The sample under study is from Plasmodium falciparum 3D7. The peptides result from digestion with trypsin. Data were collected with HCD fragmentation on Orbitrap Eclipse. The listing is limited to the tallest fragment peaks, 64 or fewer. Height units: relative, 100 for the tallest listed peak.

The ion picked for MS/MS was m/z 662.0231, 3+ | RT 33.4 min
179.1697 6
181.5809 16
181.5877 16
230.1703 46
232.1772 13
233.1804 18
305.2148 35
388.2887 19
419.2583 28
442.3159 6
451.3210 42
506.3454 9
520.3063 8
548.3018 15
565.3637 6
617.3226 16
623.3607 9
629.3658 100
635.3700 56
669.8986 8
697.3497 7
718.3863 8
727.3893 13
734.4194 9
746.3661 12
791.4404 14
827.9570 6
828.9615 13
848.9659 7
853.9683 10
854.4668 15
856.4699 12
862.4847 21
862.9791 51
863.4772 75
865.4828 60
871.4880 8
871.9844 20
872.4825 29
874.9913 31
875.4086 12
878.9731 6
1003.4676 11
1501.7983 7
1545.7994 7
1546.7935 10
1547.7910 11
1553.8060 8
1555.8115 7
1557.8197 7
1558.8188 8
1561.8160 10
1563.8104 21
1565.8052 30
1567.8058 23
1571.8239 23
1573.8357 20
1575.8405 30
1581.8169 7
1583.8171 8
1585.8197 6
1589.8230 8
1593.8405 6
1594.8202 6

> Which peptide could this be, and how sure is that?
(+304.21)-NES(+79.97)EEQK(+304.21)K(+304.21)
Estimated confidence: very strong

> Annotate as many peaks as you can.
451.3210 = y1+, 442.3159 = y2++, 506.3454 = y3++, 1565.8052 = y7+, 419.2583 = b1+, 548.3018 = b2+, 669.8986 = y6-H3PO4++, 1547.7910 = y7-H2O+, 734.4194 = y7-H3PO4++, 617.3226 = b3-H3PO4+, 746.3661 = b4-H3PO4+, 875.4086 = b5-H3PO4+, 1003.4676 = b6-H3PO4+, 718.3863 = b7-H3PO4++, 520.3063 = a2+, 629.3658 = parent-H3PO4+++, 305.2148 = whole tag

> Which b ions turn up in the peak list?
b1 and b2.